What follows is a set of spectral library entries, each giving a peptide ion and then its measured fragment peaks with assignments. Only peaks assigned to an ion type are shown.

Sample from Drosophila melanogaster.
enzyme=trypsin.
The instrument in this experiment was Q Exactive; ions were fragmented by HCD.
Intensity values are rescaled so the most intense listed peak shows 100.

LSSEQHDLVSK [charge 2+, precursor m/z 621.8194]
(101.07 14) <immonium Q>;
(102.06 11) <immonium E>;
(110.07 45) <immonium H>;
(129.10 76) <y_1-18>;
(130.09 32) <y_1-17>;
(147.11 53) <y_1>;
(173.13 35) <a_2>;
(183.11 10) <b_2-18>;
(201.12 28) <b_2>;
(216.13 26) <y_2-18>;
(217.08 12) <SE internal>;
(234.14 100) <y_2>;
(253.09 12) <HD internal>;
(270.14 13) <b_3-18>;
(333.21 19) <y_3>;
(405.21 11) <y_7-17^2>;
(446.30 17) <y_4>;
(465.25 12) <HDLV internal>;
(521.76 42) <y_9^2>;
(556.27 10) <y_10-18^2>;
(565.28 52) <y_10^2>;
(698.38 42) <y_6>;
(797.34 41) <b_7>;
(910.43 23) <b_8>;
(1042.52 29) <y_9>;
(1129.54 19) <y_10>
Est. probability: 0.99